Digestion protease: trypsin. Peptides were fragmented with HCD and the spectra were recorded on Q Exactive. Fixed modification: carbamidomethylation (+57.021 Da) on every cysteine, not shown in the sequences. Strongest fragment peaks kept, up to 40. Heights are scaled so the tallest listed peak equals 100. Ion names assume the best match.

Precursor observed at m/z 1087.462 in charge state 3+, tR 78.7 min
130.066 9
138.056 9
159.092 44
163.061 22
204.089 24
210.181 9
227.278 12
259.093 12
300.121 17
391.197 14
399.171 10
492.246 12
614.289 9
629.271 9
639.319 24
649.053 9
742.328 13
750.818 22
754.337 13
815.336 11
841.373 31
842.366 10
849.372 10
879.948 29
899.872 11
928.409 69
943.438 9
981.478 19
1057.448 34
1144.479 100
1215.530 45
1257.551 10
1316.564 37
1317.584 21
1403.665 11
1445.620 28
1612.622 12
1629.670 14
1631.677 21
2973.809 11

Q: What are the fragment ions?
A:
* 1144.479 = y10
* 928.409 = y8
* 1215.530 = y11
* 159.092 = W immonium
* 1316.564 = y12
* 1057.448 = y9
* 841.373 = y7
* 1445.620 = y13
* 639.319 = y5
* 1631.677 = y14
* 300.121 = b3
* 391.197 = y3
* 1629.670 = b15
* 742.328 = b7
* 754.337 = y6
* 1612.622 = b15-NH3
* 259.093 = int EE
* 492.246 = y4
* 1257.551 = b12
* 943.438 = b9
* 614.289 = b6

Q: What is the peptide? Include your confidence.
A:
1) SPDLSNQNSDQANEEWETASESSDFTSER	0.90

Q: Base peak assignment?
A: m/z 1144.479 represents y10, namely the last 10 residues (SESSDFTSER), charge 1+.